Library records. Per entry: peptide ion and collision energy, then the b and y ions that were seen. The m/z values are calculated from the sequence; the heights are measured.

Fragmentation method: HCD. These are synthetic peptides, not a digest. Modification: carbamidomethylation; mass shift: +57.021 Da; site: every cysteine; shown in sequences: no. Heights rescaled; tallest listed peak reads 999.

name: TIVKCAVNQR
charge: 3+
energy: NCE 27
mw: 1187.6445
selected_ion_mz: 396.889
mz_array: [175.119,215.139,303.178,417.220,438.229,487.764,516.289,544.306,587.326,673.370,747.357,875.452]
intensity_array: [165,263,193,691,522,701,130,330,310,155,999,101]
label: ["y1","b2","y2","y3","y7++","y8++","y4","y9++","y5","b6","y6","y7"]

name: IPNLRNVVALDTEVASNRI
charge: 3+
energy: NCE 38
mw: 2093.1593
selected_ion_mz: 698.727
mz_array: [132.102,211.144,325.187,404.245,489.278,560.315,644.349,659.383,788.426,807.484,889.474,906.552,977.589,1004.501,1205.700]
intensity_array: [624,725,335,172,551,999,287,827,391,216,462,253,315,531,211]
label: ["y1","b2","b3","b7++","y4","y5","y12++","y6","y7","b7","y8","b8","b9","y9","b11"]

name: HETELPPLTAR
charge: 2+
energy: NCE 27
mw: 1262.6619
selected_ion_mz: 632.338
mz_array: [175.119,246.156,267.109,327.700,368.156,497.199,557.341,610.283,654.393,767.477,896.520,997.568,1126.610]
intensity_array: [236,25,999,47,95,147,41,403,728,99,100,485,176]
label: ["y1","y2","b2","y6++","b3","b4","y5","b5","y6","y7","y8","y9","y10"]

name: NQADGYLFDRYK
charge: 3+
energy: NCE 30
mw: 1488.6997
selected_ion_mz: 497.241
mz_array: [147.113,233.642,243.109,291.156,310.176,314.146,364.690,421.232,466.277,502.764,531.274,581.304,588.788,624.306,688.336,728.373,841.457,1004.520,1061.542]
intensity_array: [133,29,255,53,24,57,270,440,241,200,678,447,959,859,61,999,549,75,89]
label: ["y1","y3++","b2","y4++","y2","b3","y5++","y6++","y3","y7++","y8++","y4","y9++","y10++","y11++","y5","y6","y7","y8"]

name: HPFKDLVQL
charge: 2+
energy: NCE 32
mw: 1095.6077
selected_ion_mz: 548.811
mz_array: [132.102,235.119,260.160,313.158,369.700,382.187,419.235,480.282,483.264,510.282,625.309,715.435,738.393,837.462,862.503,959.556,965.520]
intensity_array: [240,999,458,78,141,111,136,168,212,31,174,90,386,487,94,419,54]
label: ["y1","b2","y2","b5++","b6++","b3","b7++","y8++","b8++","b4","b5","y6","b6","b7","y7","y8","b8"]

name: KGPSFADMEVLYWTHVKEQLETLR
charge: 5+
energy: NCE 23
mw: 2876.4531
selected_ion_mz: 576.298
mz_array: [175.119,294.661,352.174,417.694,482.216,513.947,517.277,568.302,588.314,605.997,626.854,639.019,677.378,682.034,703.341,725.714,764.056,770.418,834.381,851.949,908.491,963.424]
intensity_array: [49,35,66,48,103,94,196,557,119,832,37,999,148,473,528,204,118,145,185,184,105,162]
label: ["y1","b6++","b7++","b8++","b9++","y12+++","b5","y13+++","b6","y14+++","y10++","y15+++","y11++","y16+++","b7","y17+++","y18+++","y12++","b8","y13++","y14++","b9"]

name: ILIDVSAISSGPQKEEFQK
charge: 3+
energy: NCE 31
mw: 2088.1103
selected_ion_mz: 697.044
mz_array: [147.113,227.175,275.171,340.259,422.240,455.286,545.780,551.282,589.296,632.812,680.325,689.354,724.873,768.389,808.420,817.923,875.436,931.978,988.520,1033.531,1090.553,1177.585,1264.617,1377.701]
intensity_array: [185,999,116,37,122,95,49,104,56,182,103,185,148,400,71,184,477,536,101,120,178,160,399,125]
label: ["y1","b2","y2","b3","y3","b4","y9++","y4","y10++","y11++","y5","y12++","y13++","y14++","y6","y15++","y16++","y17++","y18++","y8","y9","y10","y11","y12"]

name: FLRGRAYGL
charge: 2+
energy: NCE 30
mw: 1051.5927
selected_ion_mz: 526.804
mz_array: [132.102,189.123,261.160,315.695,351.214,352.187,396.727,417.261,432.746,453.269,461.256,630.383,636.346,792.448]
intensity_array: [453,894,326,528,295,142,231,278,315,226,324,91,999,58]
label: ["y1","y2","b2","b5++","b6++","y3","y7++","b3","b7++","y8++","b8++","b5","y6","y7"]

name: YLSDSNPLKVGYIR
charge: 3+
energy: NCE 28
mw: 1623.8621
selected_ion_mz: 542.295
mz_array: [175.119,277.155,288.203,364.187,368.229,451.266,473.298,479.214,508.288,530.319,573.835,607.356,631.349,669.340,674.865,731.407,735.451,848.535,945.588,1174.610]
intensity_array: [19,97,5,5,4,6,50,3,60,17,108,57,54,3,999,173,33,7,43,3]
label: ["y1","b2","y2","b3","y6++","y3","y8++","b4","y4","y9++","y10++","y5","y11++","b12++","y12++","y13++","y6","y7","y8","b11"]

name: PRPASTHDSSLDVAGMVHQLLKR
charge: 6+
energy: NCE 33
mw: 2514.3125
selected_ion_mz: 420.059
mz_array: [175.119,254.161,303.214,317.154,374.198,397.753,416.298,431.712,447.288,475.228,512.808,518.744,529.382,541.319,575.286,576.837,610.331,632.799,657.441,794.500,893.568]
intensity_array: [258,204,77,91,133,836,128,572,332,388,138,614,298,784,105,478,135,999,627,438,102]
label: ["y1","b2","y2","b9+++","b7++","y6++","y3","b8++","y7++","b9++","y8++","b10++","y4","y9++","b11++","y10++","b6","b12++","y5","y6","y7"]

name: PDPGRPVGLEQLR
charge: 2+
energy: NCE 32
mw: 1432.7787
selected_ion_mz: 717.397
mz_array: [175.119,213.087,288.203,416.262,456.269,523.262,534.320,545.304,562.830,573.799,611.357,658.388,668.870,715.410,719.383,911.531,1018.532,1146.590,1259.674]
intensity_array: [16,5,1,10,1,6,2,2,1,3,999,1,3,7,1,52,5,1,2]
label: ["y1","b2","y2","y3","y8++","b5","y9++","y4","y10++","b11++","y11++","y5","y12++","y6","b7","y8","b10","b11","b12"]